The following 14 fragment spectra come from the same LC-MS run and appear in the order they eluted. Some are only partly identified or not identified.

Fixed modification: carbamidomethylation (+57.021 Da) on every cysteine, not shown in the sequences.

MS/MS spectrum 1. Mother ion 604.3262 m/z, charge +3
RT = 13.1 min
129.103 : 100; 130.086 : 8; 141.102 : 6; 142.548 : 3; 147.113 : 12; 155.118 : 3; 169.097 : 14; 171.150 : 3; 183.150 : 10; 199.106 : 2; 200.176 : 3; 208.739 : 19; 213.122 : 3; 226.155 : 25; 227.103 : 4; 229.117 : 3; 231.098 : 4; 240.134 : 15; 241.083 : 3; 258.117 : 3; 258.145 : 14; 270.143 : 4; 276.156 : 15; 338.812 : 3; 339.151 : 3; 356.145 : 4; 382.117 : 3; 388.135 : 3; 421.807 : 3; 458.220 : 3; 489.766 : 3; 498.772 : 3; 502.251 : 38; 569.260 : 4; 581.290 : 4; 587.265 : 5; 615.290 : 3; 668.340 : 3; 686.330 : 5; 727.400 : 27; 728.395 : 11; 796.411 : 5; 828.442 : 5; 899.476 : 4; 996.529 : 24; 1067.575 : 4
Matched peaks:
  147.113 y1
  276.156 y2
  502.251 y4
  727.400 y6
  828.442 y7
  899.476 y8
  996.529 y9
  498.772 y9^2
  1067.575 y10
  129.103 y1-H2O
  130.086 y1-NH3
  258.145 y2-H2O
  489.766 y9-H2O^2
  796.411 b7-H2O
  200.176 a2
  240.134 int(APA)
  270.143 int(PAT)
  356.145 int(PEE)
  388.135 int(EEE)
  581.290 int(PKPEE)
Best match: KVEEEKAPATPKPEEK via the M+1 peak (confidence 99%)
Elemental formula: C79H132N20O28; Explained intensity: 67%; Protein match: IF rod domain-containing protein (NEFH, A0ABI7ZCU4); Residues: 916-931; Protein's organism: Felis catus

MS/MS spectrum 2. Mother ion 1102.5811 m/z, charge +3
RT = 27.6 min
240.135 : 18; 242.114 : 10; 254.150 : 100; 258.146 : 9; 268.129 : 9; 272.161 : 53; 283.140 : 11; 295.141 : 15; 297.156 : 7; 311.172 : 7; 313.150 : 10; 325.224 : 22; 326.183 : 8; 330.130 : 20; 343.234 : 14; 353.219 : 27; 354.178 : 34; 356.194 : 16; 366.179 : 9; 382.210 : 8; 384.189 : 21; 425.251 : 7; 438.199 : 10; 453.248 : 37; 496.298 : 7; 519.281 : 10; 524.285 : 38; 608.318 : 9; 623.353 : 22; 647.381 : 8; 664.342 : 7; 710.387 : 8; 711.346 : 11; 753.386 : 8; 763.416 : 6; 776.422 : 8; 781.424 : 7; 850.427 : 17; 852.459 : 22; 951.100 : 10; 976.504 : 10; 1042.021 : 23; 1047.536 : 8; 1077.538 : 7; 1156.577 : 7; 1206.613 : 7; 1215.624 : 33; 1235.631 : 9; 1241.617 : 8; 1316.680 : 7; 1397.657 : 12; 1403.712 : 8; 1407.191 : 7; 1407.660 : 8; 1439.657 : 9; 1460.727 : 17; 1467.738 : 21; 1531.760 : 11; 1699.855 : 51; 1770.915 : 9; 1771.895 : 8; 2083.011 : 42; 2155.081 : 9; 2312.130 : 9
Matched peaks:
  519.281 y4
  647.381 y5
  776.422 y6
  976.504 y8
  1047.536 y9
  1215.624 y11
  608.318 y11^2
  1316.680 y12
  1403.712 y13
  1460.727 y14
  1531.760 y15
  1699.855 y17
  850.427 y17^2
  1770.915 y18
  2083.011 y22
  1042.021 y22^2
  1077.538 y23^2
  2312.130 y25
  1156.577 y25^2
  1241.617 y27^2
  1467.738 y33^2
  272.161 b3
  258.146 y2-H2O
  254.150 b3-H2O
  353.219 b4-H2O
  240.135 int(AAP)
  242.114 int(PGS)
  283.140 int(PAGG)
  297.156 int(AAPG)
  311.172 int(AAPA)
  313.150 int(APGS)
  330.130 int(AEE)
  354.178 int(PAGGA)
  384.189 int(PGSAA)
  453.248 int(PAGGAV)
Best match: LASVPAGGAVAVSAAPGSAAPAAGSTPAAAEEKKDEK via the M+1 peak (confidence 99%)
Elemental formula: C141H234N40O51; Explained intensity: 67%; Protein match: Large ribosomal subunit protein P2 (RPLP2, A0ABI7W5G5); Residues: 62-98; Protein's organism: Felis catus

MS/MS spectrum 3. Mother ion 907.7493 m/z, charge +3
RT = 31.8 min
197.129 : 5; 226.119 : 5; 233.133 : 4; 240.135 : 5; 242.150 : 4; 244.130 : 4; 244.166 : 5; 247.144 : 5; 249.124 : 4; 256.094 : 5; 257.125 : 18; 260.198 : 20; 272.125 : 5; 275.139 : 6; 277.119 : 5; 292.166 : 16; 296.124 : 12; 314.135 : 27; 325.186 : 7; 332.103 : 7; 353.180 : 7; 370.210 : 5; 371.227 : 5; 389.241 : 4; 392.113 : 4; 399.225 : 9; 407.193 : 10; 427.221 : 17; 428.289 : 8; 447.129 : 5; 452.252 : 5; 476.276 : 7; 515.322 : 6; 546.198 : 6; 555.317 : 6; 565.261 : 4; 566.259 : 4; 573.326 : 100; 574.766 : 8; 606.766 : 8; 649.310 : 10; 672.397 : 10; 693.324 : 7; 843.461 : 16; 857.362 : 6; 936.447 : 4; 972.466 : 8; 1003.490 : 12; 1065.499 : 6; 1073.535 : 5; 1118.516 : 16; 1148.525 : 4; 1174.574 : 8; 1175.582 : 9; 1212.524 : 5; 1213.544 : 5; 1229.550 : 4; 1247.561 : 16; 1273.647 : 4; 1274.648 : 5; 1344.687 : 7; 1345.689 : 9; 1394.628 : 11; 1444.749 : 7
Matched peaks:
  260.198 y2
  389.241 y3
  476.276 y4
  573.326 y5
  672.397 y6
  843.461 y8
  1003.490 y9
  1118.516 y10
  1247.561 y11
  1394.628 y12
  292.166 b2
  407.193 b3
  565.261 b5
  693.324 b6
  936.447 b8
  1065.499 b9
  1212.524 b10
  606.766 b10^2
  371.227 y3-H2O
  555.317 y5-H2O
  1229.550 y11-H2O
  1148.525 y20-NH3^2
  275.139 b2-NH3
  197.129 int(VP)
  244.130 int(KD)
  249.124 int(FE-CO)
  277.119 int(FE)
  296.124 int(PSE-H2O)
  314.135 int(PSE)
  332.103 int(CGN)
  392.113 int(DEM[+15.9949])
  427.221 int(PSEI)
  447.129 int(DCGN)
  566.259 b5+i
Best match: YKDSAQKDEM[+15.9949]IFEDCGNVPSEIK via the M+2 peak (confidence 99%)
Elemental formula: C115H179N29O43S2; Explained intensity: 66%; Protein match: Sodium/potassium-transporting ATPase subunit beta (ATP1B1, A0ABI7W9M3); Residues: 112-134; Protein's organism: Felis catus

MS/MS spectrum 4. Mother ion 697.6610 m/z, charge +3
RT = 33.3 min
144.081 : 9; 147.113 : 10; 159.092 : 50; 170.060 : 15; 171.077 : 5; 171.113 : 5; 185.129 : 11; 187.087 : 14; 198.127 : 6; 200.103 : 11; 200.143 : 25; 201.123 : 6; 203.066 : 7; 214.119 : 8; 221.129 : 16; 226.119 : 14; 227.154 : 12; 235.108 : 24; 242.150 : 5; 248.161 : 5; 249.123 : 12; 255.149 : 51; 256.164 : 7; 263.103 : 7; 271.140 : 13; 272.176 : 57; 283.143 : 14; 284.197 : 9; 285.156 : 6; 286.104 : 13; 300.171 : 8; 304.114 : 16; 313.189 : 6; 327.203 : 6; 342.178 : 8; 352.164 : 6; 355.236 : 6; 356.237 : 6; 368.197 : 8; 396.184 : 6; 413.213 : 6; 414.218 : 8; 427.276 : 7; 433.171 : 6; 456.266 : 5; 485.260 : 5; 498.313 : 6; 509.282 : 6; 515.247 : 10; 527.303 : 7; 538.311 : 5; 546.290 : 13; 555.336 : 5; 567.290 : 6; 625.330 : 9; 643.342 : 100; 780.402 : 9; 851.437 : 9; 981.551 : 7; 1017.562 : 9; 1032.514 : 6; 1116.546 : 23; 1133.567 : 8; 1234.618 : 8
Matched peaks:
  147.113 y1
  248.161 y2
  546.290 y5
  643.342 y6
  780.402 y7
  851.437 y8
  300.171 b2
  625.330 y6-H2O
  272.176 a2
  159.092 immonium W
Best match: WLSETFTCN[+0.9840]VAHPPSNTK via the M+1 peak (confidence 60%); WLSETFTCNVAHPPSNTK via the M+2 peak (confidence 30%)

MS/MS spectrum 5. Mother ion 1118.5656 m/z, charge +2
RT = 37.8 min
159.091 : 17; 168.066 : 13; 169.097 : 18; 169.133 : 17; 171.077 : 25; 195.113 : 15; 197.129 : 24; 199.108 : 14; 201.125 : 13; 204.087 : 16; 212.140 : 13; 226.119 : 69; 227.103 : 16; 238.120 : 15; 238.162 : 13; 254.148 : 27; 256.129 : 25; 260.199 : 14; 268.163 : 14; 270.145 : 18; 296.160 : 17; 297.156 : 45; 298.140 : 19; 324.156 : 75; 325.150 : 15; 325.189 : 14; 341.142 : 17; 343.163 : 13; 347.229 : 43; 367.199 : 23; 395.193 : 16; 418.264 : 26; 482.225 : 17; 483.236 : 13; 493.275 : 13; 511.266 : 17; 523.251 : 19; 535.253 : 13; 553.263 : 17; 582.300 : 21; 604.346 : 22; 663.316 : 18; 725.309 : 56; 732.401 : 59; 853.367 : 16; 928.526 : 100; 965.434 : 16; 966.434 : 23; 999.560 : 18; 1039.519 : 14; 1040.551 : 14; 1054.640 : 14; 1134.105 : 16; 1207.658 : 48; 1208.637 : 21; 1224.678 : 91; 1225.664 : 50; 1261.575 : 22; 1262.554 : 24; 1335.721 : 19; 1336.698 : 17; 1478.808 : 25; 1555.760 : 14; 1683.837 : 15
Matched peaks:
  260.199 y2
  347.229 y3
  418.264 y4
  604.346 y5
  732.401 y7
  928.526 y9
  999.560 y10
  1225.664 y12
  1555.760 y15
  1683.837 y17
  1039.519 y21^2
  256.129 b3
  482.225 b5
  553.263 b6
  1207.658 y12-H2O
  1208.637 y12-NH3
  1335.721 y13-H2O
  1336.698 y13-NH3
  238.120 b3-H2O
  535.253 b6-H2O
  663.316 b8-H2O
  254.148 int(PVG)
  298.140 int(PEA)
  324.156 int(PPE)
  325.189 int(APVG)
  395.193 int(PPEA)
  511.266 int(PVGAW)
  523.251 int(PPEAGA)
  582.300 int(PVGAWA)
  159.091 immonium W
Best match: TGPPEAGASDQPQ[+0.9840]APVGAWASIK (confidence 75%); TGPPEAGASDQ[+0.9840]PQAPVGAWASIK (confidence 15%)
Protein match: A kinase-anchoring proteins AKAP-5 and AKAP-12 calmodulin (CaM)-binding domain-containing protein (AKAP5, A0ABI8A566); Residues: 61-83; Protein's organism: Felis catus

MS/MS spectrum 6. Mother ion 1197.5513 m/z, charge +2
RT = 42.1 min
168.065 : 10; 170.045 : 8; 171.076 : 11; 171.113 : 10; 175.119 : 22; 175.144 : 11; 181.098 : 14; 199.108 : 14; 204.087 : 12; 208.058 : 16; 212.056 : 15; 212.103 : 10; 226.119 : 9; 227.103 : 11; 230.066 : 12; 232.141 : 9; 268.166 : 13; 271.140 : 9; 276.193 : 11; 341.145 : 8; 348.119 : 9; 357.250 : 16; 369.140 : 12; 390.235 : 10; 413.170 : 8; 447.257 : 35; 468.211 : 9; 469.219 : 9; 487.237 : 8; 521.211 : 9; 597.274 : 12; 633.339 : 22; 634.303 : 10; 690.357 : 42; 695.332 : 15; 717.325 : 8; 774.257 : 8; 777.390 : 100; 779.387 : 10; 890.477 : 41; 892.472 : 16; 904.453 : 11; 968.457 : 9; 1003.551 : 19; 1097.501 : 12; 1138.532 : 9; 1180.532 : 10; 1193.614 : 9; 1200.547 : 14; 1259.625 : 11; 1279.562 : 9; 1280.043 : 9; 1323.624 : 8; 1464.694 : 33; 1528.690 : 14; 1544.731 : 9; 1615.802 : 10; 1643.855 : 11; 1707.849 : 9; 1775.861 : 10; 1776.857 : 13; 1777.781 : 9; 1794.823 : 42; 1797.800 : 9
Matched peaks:
  175.119 y1
  232.141 y2
  521.211 y4
  634.303 y5
  1180.532 y10
  1528.690 y13
  1464.694 y13-CH4SO
  171.076 b2-H2O
Best match: STYSDPTIGYQSQALM[+15.9949]LCEGR via the M+1 peak (confidence 75%)

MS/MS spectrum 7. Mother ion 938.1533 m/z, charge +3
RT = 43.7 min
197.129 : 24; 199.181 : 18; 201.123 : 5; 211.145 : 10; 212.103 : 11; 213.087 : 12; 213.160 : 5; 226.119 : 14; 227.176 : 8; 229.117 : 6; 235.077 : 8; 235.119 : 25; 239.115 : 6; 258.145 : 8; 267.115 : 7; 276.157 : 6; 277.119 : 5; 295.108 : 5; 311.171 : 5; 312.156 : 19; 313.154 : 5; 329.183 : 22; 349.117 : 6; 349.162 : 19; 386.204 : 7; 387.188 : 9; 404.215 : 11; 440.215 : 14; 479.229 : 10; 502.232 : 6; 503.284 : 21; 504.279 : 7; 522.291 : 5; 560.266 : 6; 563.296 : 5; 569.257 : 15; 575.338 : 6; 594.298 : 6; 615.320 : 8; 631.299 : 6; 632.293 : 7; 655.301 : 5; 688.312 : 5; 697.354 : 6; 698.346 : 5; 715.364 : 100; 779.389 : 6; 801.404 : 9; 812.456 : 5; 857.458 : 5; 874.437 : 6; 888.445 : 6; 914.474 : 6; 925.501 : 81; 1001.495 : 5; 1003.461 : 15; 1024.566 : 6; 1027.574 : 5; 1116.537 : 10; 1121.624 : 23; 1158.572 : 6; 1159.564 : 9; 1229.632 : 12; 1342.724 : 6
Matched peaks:
  276.157 y2
  404.215 y3
  503.284 y4
  715.364 y6
  925.501 y8
  1024.566 y9
  1121.624 y10
  227.176 b2
  575.338 b5
  857.458 b8
  1027.574 b10
  1229.632 b12
  615.320 b12^2
  1342.724 b13
  258.145 y2-H2O
  386.204 y3-H2O
  387.188 y3-NH3
  697.354 y6-H2O
  504.279 y9-NH3^2
  199.181 a2
  197.129 int(PV)
  201.123 int(LS)
  211.145 int(IP)
  212.103 int(NP)
  213.087 int(PD)
  229.117 int(DL)
  235.077 int(M[+15.9949]S)
  235.119 int(PH)
  311.171 int(NPV)
  312.156 int(PDV)
  329.183 int(AGLS)
  349.117 int(M[+15.9949]SN)
  349.162 int(PHN)
  440.215 int(PDVQ)
  522.291 int(PIPDV)
  569.257 int(PDVQE)
  631.299 int(PHNPNA)
Best match: LIPHNPNAGLSDLM[+15.9949]SNPVPIPDVQEK via the M+1 peak (confidence 85%); LIPHNPNAGLSDLM[+15.9949]SN[+0.9840]PVPIPDVQEK (confidence 10%)
Elemental formula: C123H199N33O40S; Explained intensity: 75%; Protein match: Ryanodine receptor 2 (RYR2, A0ABI7YEV1); Residues: 4393-4418; Protein's organism: Felis catus

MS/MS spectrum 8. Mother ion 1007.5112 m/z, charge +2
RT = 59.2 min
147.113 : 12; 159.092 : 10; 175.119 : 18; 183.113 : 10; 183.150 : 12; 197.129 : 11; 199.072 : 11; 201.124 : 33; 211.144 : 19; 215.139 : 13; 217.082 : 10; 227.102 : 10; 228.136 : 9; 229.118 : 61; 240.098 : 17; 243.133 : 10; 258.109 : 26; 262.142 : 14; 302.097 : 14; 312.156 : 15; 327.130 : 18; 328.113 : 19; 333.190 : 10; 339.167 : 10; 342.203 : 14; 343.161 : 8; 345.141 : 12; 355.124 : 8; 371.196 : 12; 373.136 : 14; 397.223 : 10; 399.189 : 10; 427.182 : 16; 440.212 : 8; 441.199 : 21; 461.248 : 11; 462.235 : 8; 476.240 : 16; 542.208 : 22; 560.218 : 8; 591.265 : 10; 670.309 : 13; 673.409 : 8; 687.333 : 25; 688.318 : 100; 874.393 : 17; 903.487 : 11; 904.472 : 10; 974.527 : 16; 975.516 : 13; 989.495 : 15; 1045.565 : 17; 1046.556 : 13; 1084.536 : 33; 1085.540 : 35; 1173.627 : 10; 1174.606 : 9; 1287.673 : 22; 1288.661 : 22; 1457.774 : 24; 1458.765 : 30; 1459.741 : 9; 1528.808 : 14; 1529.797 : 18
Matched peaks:
  175.119 y1
  333.190 y3
  461.248 y4
  673.409 y6
  903.487 y8
  974.527 y9
  1045.565 y10
  1173.627 y11
  1288.661 y12
  1458.765 y14
  1529.797 y15
  228.136 b2
  343.161 b3
Best match: LNDAAAGLN[+0.9840]QAATELVQASR (confidence 45%); LNDAAAGLNQAATELVQASR via the M+1 peak (confidence 25%); LNDAAAGLNQ[+0.9840]AATELVQASR (confidence 15%)
Protein match: Talin 1 (TLN1, A0ABI7X3Y4); Residues: 1259-1278; Protein's organism: Felis catus

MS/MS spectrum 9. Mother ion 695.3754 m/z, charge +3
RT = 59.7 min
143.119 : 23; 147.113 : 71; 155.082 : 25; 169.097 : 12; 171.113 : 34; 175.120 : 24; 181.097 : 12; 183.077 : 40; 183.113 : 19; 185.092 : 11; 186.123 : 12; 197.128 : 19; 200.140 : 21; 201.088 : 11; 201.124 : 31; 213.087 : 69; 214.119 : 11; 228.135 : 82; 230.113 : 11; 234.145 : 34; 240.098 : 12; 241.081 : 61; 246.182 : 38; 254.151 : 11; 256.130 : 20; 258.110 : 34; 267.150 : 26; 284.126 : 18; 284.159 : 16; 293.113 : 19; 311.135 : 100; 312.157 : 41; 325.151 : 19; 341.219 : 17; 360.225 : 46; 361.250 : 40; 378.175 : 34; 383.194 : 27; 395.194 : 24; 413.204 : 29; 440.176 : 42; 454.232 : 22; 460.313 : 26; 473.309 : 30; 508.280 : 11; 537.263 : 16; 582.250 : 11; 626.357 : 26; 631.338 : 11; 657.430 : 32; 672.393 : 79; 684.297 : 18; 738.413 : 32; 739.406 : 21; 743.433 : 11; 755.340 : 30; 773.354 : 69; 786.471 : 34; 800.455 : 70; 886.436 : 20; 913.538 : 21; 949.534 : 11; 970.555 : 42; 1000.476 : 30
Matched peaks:
  147.113 y1
  361.250 y3
  460.313 y4
  672.393 y6
  743.433 y7
  800.455 y8
  913.538 y9
  970.555 y10
  773.354 b8
  886.436 b9
  1000.476 b10
  684.297 b7-H2O
  755.340 b8-H2O
  228.135 int(GLG)
  284.126 int(APD)
  284.159 int(P[+15.9949]GI)
  312.157 int(PDV)
  341.219 int(LNL)
  383.194 int(APDV)
  413.204 int(PDVT)
Best match: MP[+15.9949]GIDATALNLGLGAPDVTLK via the M+1 peak (confidence 85%); M[+15.9949]PGIDATALNLGLGAPDVTLK via the M+1 peak (confidence 15%)
Elemental formula: C91H155N23O30S; Explained intensity: 39%; Protein match: AHNAK nucleoprotein (AHNAK, A0ABI8ARF9); Residues: 5257-5277; Protein's organism: Felis catus

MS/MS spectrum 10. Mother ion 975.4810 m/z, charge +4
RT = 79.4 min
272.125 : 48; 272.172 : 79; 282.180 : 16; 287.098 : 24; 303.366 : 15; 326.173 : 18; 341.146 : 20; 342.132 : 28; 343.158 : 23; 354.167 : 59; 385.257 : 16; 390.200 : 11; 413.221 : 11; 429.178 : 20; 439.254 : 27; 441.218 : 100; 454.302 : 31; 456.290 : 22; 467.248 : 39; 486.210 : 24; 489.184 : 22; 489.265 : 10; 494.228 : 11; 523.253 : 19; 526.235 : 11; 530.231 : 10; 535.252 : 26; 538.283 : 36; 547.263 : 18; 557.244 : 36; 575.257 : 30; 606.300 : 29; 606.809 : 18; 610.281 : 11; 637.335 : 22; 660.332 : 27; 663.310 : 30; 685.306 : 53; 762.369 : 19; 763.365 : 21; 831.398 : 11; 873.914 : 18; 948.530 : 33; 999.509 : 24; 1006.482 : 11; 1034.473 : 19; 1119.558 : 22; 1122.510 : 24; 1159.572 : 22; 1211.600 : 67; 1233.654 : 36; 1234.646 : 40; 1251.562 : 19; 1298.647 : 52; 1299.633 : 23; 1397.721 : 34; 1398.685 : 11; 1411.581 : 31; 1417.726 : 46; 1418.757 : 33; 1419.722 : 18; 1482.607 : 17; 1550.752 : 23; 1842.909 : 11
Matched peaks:
  272.172 y2
  385.257 y3
  456.290 y4
  999.509 y9
  1211.600 y11
  606.300 y11^2
  1298.647 y12
  1397.721 y13
  272.125 b3
  660.332 b6
  1299.633 p^3
  282.180 int(AIP)
  341.146 int(PDQ)
  342.132 int(PED)
Best match: DGVLQFPDQSLSPEDAESVSVLSVVSPDTANQEAIPR via the M+2 peak (confidence 75%); DGVLQFPDQ[+0.9840]SLSPEDAESVSVLSVVSPDTANQEAIPR via the M+1 peak (confidence 15%)
Protein match: Microtubule associated protein 1A (MAP1A, A0ABI7Z5R3); Residues: 1372-1408; Protein's organism: Felis catus

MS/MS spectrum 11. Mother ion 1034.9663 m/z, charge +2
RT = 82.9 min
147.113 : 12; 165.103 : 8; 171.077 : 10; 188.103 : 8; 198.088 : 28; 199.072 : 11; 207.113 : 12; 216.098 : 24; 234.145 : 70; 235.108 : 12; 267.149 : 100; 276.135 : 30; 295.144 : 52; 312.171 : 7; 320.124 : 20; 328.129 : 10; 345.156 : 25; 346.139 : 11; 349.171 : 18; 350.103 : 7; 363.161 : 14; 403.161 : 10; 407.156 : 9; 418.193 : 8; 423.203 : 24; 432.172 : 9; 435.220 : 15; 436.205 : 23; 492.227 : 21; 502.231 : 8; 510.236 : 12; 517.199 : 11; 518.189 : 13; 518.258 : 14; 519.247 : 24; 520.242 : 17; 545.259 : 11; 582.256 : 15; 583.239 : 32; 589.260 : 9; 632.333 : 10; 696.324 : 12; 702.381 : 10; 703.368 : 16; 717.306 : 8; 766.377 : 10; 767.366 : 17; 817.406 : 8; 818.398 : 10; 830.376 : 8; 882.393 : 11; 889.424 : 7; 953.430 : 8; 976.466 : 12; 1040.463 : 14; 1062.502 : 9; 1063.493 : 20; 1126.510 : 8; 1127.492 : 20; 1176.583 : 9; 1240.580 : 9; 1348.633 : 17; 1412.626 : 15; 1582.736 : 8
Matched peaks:
  147.113 y1
  234.145 y2
  349.171 y3
  436.205 y4
  583.239 y5
  696.324 y6
  767.366 y7
  882.393 y8
  953.430 y9
  1040.463 y10
  1127.492 y11
  1240.580 y12
  1412.626 y14
  295.144 b2
  423.203 b3
  510.236 b4
  418.193 y4-H2O
  703.368 y7-CH4SO
  889.424 y9-CH4SO
  976.466 y10-CH4SO
  1063.493 y11-CH4SO
  1176.583 y12-CH4SO
  1348.633 y14-CH4SO
  1582.736 y16-CH4SO
  492.227 b4-H2O
  267.149 a2
  188.103 int(QS-CO)
  198.088 int(QS-H2O)
  207.113 int(SF-CO)
  216.098 int(QS)
  235.108 int(SF)
  276.135 int(FQ)
  320.124 int(FGD)
  350.103 int(M[+15.9949]SN[+0.9840])
  407.156 int(SFGD)
Best match: FFQSFGDLSSADAIM[+15.9949]SN[+0.9840]SK (confidence 99%)
Elemental formula: C90H133N21O33S; Explained intensity: 68%; Protein match: Globin A1 (GLNA1, M3WVZ4); Residues: 42-60; Protein's organism: Felis catus

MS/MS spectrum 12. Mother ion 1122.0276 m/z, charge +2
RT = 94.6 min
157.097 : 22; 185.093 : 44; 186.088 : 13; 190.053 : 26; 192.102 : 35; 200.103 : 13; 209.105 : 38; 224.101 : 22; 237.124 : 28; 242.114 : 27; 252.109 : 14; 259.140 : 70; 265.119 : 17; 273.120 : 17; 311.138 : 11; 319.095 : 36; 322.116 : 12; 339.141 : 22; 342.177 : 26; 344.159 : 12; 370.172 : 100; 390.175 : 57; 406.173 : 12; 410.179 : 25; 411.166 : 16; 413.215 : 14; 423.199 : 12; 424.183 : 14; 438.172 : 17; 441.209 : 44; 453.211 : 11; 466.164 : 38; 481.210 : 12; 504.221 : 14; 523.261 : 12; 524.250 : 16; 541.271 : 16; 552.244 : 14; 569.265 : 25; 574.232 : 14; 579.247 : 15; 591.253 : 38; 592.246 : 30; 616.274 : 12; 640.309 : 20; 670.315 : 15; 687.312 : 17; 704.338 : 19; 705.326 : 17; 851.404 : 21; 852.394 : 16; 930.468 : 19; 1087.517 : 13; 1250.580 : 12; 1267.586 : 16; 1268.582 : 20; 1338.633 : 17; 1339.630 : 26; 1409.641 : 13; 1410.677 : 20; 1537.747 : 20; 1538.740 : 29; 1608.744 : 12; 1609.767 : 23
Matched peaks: -
Best match: unidentified

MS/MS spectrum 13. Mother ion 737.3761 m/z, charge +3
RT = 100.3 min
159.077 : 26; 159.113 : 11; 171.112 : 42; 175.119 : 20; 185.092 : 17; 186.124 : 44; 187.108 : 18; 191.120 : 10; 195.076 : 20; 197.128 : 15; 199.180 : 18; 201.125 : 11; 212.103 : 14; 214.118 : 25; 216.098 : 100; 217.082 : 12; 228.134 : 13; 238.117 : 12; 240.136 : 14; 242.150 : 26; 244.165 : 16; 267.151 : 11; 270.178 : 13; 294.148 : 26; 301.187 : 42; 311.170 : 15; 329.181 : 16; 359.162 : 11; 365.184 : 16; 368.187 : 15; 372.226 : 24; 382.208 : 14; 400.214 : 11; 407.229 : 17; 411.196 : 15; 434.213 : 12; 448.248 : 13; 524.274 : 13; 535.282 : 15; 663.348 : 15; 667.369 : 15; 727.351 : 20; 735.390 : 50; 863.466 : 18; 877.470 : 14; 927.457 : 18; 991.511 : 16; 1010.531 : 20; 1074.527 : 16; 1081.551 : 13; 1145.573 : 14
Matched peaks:
  175.119 y1
  448.248 y4
  535.282 y5
  735.390 y7
  877.470 y9
  727.351 y14^2
  171.112 b2
  270.178 b3
Best match: GLVSTLQGATEQM[+15.9949]AATVSSSVR via the M+1 peak (confidence 75%); GLVSTLQ[+0.9840]GATEQM[+15.9949]AATVSSSVR (confidence 5%); GLVSTLQGATEQ[+0.9840]M[+15.9949]AATVSSSVR (confidence 5%)
Protein match: Enhancer of mRNA-decapping protein 4 (EDC4, A0ABI7W8D3); Residues: 1218-1239; Protein's organism: Felis catus

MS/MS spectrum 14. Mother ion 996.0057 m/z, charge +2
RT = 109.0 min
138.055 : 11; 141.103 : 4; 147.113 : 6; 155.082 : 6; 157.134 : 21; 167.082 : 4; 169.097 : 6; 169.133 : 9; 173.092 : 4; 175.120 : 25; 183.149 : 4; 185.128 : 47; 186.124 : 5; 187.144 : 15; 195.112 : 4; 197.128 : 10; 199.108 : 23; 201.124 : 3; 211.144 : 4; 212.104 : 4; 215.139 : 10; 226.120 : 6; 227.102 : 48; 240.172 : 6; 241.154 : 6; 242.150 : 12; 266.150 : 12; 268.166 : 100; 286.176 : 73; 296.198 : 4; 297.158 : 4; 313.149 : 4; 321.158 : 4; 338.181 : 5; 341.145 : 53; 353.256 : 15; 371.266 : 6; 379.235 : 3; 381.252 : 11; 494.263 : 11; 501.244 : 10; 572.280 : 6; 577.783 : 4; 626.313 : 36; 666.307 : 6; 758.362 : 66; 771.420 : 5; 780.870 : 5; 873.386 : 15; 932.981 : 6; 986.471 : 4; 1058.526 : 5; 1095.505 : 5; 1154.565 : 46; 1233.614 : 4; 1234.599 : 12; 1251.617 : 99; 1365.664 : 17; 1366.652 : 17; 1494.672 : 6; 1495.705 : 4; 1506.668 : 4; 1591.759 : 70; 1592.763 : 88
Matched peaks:
  175.120 y1
  338.181 y2
  501.244 y3
  572.280 y4
  758.362 y5
  873.386 y6
  986.471 y7
  1154.565 y9
  577.783 y9^2
  1251.617 y10
  626.313 y10^2
  1365.664 y11
  1591.759 y13
  185.128 b2
  286.176 b3
  321.158 y2-NH3
  1233.614 y10-H2O
  1234.599 y10-NH3
  268.166 b3-H2O
  381.252 b4-H2O
  157.134 a2
  141.103 int(PA-CO)
  155.082 int(AT-H2O)
  169.097 int(PA)
  173.092 int(AT)
  183.149 int(LP-CO)
  187.144 int(TL-CO)
  195.112 int(PP)
  197.128 int(TL-H2O)
  199.108 int(PE-CO)
  211.144 int(LP)
  212.104 int(NP)
  215.139 int(TL)
  227.102 int(PE)
  266.150 int(PPA)
  341.145 int(PEN)
  379.235 int(PPAI)
  494.263 int(PPAID)
  1592.763 y13+i
Best match: LATLPENPPAIDWAYYR via the M+1 peak (confidence 65%); LATLPEN[+0.9840]PPAIDWAYYR (confidence 20%)
Protein match: ATP synthase subunit d, mitochondrial (ATP5PD, A0ABI8AKQ6); Residues: 42-58; Protein's organism: Felis catus

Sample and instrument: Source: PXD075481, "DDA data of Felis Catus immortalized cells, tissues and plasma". Source organism: Felis catus. Sample conditions: material: brain tissue; health: healthy. The peptides come from proteins digested with trypsin. Note that the data were acquired on Q Exactive HF with HCD fragmentation.